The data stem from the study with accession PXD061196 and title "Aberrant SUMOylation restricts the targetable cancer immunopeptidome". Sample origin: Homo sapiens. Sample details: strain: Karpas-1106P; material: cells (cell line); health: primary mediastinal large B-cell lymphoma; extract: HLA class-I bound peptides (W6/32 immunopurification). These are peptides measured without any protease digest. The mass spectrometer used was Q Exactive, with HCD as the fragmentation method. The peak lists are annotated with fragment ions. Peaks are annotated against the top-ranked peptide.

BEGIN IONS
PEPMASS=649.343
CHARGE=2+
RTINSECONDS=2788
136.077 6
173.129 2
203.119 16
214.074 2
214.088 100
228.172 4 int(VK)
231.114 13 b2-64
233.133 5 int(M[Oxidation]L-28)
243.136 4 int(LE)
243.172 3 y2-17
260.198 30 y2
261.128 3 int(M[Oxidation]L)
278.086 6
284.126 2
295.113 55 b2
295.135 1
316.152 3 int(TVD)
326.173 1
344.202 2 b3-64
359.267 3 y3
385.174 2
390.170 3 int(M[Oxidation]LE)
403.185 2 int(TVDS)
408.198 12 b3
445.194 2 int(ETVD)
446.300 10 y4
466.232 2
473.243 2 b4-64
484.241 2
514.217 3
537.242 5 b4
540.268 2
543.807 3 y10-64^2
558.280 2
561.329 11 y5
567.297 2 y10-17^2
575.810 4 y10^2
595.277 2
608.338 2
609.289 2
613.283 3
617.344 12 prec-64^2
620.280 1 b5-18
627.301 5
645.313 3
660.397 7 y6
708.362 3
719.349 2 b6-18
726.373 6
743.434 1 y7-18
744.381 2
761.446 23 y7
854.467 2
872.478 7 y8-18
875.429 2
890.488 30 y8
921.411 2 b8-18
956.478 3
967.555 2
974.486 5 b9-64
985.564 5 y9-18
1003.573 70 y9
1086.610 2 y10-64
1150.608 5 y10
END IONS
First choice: FM[Oxidation]LETVDSVKL, probability 0.99
Mods: oxidation on M2
Molecular formula: C58H96N12O19S
Calculated mass: 1296.6635 Da
Intensity explained: 66%
Backbone bonds with an ion: 9 of 10
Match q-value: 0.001
Source protein: Pyridoxal phosphate homeostasis protein (PLPBP, O94903)
Organism: Homo sapiens
Precursor neutral mass: 1296.671 Da